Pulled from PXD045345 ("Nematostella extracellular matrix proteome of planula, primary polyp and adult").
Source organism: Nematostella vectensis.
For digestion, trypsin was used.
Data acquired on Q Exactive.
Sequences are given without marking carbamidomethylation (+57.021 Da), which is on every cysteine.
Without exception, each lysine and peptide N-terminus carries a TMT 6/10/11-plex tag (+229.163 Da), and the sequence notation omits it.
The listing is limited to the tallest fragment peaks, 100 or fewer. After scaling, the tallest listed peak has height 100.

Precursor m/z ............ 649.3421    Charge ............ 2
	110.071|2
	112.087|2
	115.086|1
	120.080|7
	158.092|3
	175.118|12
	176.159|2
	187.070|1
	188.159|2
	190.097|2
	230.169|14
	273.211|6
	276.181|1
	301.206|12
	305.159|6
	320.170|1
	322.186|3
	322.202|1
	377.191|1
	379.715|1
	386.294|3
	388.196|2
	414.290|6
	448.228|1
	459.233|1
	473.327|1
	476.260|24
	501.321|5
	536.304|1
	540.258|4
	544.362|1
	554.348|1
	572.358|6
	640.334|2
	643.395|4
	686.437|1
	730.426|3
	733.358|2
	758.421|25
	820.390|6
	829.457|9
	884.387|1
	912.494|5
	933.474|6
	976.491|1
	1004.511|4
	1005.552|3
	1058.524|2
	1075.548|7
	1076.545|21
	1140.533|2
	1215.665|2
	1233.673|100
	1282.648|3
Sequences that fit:
#1 ALSAADAM(+15.99)FR: 99%
Molecular formula: C53[13C]4H93N14[15N]O17S | Theoretical neutral mass: 1296.6699 Da | Explained intensity: 52% | Bond coverage: 9 of 9 | Precursor neutral mass: 1296.670 Da
Labelled peaks: [(758.421, "b6"), (476.260, "y4-CH4SO"), (230.169, "whole tag"), (301.206, "b1"), (175.118, "y1"), (829.457, "b7"), (120.080, "Imm-F"), (414.290, "b2"), (933.474, "y9-CH4SO"), (273.211, "a1"), (820.390, "y8-CH4SO"), (572.358, "b4"), (305.159, "y2-NH3"), (501.321, "b3"), (912.494, "b8-CH4SO"), (540.258, "y4"), (643.395, "b5"), (322.186, "y2"), (158.092, "y1-NH3"), (730.426, "a6"), (386.294, "a2"), (112.087, "Imm-R-NH3"), (733.358, "y7-CH4SO"), (640.334, "p-H2O++"), (976.491, "b8"), (473.327, "a3"), (544.362, "a4"), (554.348, "b4-H2O"), (884.387, "y8")]